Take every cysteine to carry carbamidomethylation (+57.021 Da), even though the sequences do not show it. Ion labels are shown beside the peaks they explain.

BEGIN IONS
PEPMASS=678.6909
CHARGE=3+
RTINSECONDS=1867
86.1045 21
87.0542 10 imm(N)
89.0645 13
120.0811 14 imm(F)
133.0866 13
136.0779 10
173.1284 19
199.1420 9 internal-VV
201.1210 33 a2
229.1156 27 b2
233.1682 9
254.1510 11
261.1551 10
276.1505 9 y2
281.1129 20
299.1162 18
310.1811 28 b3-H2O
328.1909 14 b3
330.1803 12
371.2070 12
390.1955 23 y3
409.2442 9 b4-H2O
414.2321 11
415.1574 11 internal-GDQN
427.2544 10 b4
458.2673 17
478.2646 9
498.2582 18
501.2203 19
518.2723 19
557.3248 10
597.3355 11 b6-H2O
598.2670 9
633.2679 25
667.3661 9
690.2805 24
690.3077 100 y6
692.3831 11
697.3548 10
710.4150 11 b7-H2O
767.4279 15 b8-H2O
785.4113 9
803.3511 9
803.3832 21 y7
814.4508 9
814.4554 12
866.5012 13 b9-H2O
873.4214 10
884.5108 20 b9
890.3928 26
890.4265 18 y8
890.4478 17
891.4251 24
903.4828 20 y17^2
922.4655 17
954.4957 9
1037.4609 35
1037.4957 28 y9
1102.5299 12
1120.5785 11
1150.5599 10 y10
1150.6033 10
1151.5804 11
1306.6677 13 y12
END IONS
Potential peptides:
1. EVVVSTLGVLFSLGDQNEK, 99%
Modifications: none
Theoretical neutral mass: 2033.0681 Da
Backbone bonds with an ion: 11 of 18
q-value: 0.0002
Protein: Fe(2+) transporter FeoB (feoB, O25396)
Position in protein: 551-569
Protein's organism: Helicobacter pylori
Neutral mass: 2033.051 Da
Order taken from the database: E1-V2, S5-L7, G8-V9, G14-Q16, E18-K19

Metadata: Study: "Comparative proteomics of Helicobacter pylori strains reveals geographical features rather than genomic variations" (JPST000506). The digesting enzyme was trypsin.